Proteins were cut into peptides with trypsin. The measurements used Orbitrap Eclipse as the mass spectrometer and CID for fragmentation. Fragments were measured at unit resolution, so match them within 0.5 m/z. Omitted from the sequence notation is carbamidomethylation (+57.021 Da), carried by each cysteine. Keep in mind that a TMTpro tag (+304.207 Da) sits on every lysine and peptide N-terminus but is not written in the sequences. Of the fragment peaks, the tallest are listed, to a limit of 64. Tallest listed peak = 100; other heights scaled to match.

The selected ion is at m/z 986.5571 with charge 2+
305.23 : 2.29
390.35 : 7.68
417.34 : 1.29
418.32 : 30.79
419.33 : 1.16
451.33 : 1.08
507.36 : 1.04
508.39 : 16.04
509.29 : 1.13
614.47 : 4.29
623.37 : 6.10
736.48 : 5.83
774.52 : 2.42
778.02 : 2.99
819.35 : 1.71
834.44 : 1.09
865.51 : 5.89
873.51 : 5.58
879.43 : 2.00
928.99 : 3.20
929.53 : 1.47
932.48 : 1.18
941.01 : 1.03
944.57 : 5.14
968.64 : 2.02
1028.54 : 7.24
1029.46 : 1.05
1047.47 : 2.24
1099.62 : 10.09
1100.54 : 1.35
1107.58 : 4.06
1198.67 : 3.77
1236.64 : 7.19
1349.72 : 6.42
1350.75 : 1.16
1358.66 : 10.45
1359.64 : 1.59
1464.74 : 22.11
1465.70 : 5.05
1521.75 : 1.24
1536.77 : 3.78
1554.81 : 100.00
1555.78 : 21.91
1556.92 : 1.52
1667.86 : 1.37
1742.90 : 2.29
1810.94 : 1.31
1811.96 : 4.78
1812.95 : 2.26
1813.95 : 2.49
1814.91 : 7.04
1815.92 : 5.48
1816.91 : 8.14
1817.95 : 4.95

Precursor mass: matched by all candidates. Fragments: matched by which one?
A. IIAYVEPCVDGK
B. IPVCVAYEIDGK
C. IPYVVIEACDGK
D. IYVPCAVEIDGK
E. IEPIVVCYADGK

Option B. Matches (b and y ions) = 9 for A, 21 for B, 9 for C, 13 for D and 10 for E.

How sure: 99%
Fragment assignments: 451.33 is y1, 508.39 is y2, 623.37 is y3, 736.48 is y4, 865.51 is y5, 1028.54 is y6, 1099.62 is y7, 1198.67 is y8, 1358.66 is y9, 1554.81 is y11, 778.02 is y11 2+, 418.32 is b1, 614.47 is b3, 774.52 is b4, 873.51 is b5, 944.57 is b6, 1107.58 is b7, 1236.64 is b8, 1349.72 is b9, 1464.74 is b10, 1521.75 is b11, 1536.77 is y11-H2O, 390.35 is a1, 419.33 is b1 iso1, 509.29 is y2 iso1, 1029.46 is y6 iso1, 1100.54 is y7 iso1, 1350.75 is b9 iso1, 1359.64 is y9 iso1, 1465.70 is b10 iso1, 1555.78 is y11 iso1